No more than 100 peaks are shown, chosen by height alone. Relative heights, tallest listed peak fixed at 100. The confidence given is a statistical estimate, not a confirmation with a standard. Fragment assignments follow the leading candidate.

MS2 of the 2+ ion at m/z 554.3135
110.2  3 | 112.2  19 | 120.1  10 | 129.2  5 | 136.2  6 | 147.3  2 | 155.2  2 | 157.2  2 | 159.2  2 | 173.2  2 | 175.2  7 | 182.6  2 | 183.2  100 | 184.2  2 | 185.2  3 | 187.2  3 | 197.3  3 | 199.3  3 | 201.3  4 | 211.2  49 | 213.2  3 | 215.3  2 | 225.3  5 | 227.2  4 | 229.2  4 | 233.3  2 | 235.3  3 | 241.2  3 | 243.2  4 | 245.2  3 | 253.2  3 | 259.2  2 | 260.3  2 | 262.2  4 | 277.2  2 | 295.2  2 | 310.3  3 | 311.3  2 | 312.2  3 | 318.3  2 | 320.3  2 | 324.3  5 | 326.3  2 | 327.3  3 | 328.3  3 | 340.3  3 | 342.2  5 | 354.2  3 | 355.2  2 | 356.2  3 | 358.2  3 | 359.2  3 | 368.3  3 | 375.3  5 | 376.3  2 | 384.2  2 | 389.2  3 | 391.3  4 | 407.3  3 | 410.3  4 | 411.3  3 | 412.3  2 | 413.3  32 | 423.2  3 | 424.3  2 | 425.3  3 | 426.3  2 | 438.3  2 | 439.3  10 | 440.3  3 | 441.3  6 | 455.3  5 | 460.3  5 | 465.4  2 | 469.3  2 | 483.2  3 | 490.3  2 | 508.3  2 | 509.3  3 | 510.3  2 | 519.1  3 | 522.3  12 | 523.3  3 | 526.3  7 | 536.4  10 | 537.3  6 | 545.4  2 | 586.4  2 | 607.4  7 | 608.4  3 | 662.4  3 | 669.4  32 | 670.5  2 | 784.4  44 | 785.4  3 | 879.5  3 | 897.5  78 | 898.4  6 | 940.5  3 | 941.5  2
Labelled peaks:
175.2	y1 +R
262.2	y2 +S
375.3	y3 +L
522.3	y4 +F
669.4	y5 +F
784.4	y6 +D
897.5	y7 +L
211.2	b2 +(+26)-AL
324.3	b3 +L
439.3	b4 +D
586.4	b5 +F
157.2	y1-H2O
245.2	y2-NH3
358.2	y3-NH3
879.5	y7-H2O
183.2	a2
120.1	immonium F
440.3	b4 iso1
523.3	y4 iso1
670.5	y5 iso1
785.4	y6 iso1
898.4	y7 iso1
Peptide call: (+26)-ALLDFFLSR - fair
Precursor neutral mass: 1106.612 Da

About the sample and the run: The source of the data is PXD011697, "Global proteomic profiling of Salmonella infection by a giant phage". The origin of the sample is Salmonella phage SPN3US. Protein cleavage by trypsin. Acquired on Orbitrap Fusion Lumos. Fragment masses are of low resolution, good to about 0.5 m/z.